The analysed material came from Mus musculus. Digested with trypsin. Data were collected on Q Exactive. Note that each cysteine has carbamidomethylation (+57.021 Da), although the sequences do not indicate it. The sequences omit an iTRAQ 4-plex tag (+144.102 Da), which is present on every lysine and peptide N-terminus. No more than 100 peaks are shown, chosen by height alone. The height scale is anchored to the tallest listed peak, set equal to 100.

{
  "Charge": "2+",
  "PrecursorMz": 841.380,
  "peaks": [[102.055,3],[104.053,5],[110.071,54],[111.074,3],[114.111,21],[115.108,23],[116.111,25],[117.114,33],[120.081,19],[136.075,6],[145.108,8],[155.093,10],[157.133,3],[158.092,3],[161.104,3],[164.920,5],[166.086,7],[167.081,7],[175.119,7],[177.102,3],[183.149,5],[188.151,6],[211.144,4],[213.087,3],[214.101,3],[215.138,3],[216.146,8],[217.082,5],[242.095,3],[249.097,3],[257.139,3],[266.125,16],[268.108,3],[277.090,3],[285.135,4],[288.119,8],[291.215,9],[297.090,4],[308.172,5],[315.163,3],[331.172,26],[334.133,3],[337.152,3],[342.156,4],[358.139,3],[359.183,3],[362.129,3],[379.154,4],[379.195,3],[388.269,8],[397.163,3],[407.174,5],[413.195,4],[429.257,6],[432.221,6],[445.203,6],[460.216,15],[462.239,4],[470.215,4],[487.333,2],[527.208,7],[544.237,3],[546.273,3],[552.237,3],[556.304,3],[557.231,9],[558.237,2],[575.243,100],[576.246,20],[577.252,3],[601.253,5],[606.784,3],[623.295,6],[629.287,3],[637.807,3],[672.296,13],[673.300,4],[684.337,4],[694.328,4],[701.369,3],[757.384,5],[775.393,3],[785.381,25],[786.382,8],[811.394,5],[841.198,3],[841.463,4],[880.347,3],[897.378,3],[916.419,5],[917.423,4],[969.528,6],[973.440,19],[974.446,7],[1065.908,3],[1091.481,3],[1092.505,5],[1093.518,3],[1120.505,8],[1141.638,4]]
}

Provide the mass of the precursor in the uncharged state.
Taking the proton mass 1.00728 off the m/z and then multiplying by 2 gives 1680.745 Da.

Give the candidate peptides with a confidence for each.
1) ADEDPIMGFHQMF, probability 99%

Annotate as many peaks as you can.
102.055 [immonium E]; 104.053 [immonium M]; 110.071 [immonium H]; 111.074 [immonium H isotope]; 114.111 [tag reporter]; 115.108 [tag reporter]; 116.111 [tag reporter]; 117.114 [tag reporter]; 120.081 [immonium F]; 145.108 [cleaved tag]; 166.086 [y(1)+]; 183.149 [int. PI-CO]; 188.151 [a(1)+]; 211.144 [int. PI]; 213.087 [int. DP]; 216.146 [b(1)+]; 257.139 [int. FH-CO]; 266.125 [int. HQ]; 285.135 [int. FH]; 331.172 [b(2)+]; 342.156 [int. GFH]; 397.163 [int. HQM]; 407.174 [y(3)-H2O+]; 413.195 [int. FHQ]; 432.221 [a(3)+]; 460.216 [b(3)+]; 470.215 [int. GFHQ]; 544.237 [y(4)-H2O+]; 546.273 [int. PIMGF]; 557.231 [b(4)-H2O+]; 558.237 [b(4)-H2O+ isotope]; 575.243 [b(4)+]; 576.246 [b(4)+ isotope]; 577.252 [b(4)+ 2nd isotope]; 629.287 [b(10)++]; 672.296 [b(5)+]; 673.300 [b(5)+ isotope]; 757.384 [a(6)+]; 785.381 [b(6)+]; 786.382 [b(6)+ isotope]; 880.347 [y(7)-NH3+]; 897.378 [y(7)+]; 916.419 [b(7)+]; 917.423 [b(7)+ isotope]; 973.440 [b(8)+]; 974.446 [b(8)+ isotope]; 1120.505 [b(9)+]

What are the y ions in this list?
y1 and y7.